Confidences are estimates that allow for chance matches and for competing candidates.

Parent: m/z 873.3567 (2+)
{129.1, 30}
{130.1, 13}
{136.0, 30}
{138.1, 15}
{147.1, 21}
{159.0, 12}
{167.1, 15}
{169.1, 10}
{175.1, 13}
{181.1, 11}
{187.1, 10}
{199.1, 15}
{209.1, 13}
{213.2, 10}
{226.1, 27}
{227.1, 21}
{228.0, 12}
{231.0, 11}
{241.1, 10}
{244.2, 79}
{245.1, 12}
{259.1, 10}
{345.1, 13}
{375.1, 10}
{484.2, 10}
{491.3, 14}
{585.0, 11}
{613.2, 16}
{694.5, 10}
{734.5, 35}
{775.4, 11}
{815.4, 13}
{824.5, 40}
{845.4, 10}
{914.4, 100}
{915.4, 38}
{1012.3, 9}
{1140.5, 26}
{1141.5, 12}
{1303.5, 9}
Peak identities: {"147.1": "y1", "244.2": "y2", "345.1": "y3", "734.5": "y6", "1012.3": "b7", "129.1": "y1-H2O", "491.3": "y4-NH3", "226.1": "b2-H3PO4", "484.2": "b4-H3PO4", "613.2": "b5-H3PO4", "914.4": "b7-H3PO4", "1140.5": "b9-H3PO4", "1303.5": "b10-H3PO4", "824.5": "prec-H3PO4++", "136.0": "imm Y", "159.0": "imm W", "915.4": "b7-H3PO4 iso1", "1141.5": "b9-H3PO4 iso1"}
Candidates, best first:
1. S[Phospho]REEEWDPEYTPK (prob. 0.99)
Modifications: phosphorylation on S1; Chemical formula: C73H105N18O30P; Share of listed intensity explained: 66%; Source protein: Thyroid hormone receptor-associated protein 3 (Thrap3, Q569Z6); Location: 860-872; Protein's organism: Mus musculus; Measured neutral mass: 1744.699 Da; Stretches of unproven order: S1-D7, P8-Y10

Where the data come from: The sample under study is from Mus musculus. The spectra were recorded on Orbitrap Fusion Lumos. MS2 resolution: low (0.5 m/z tolerance).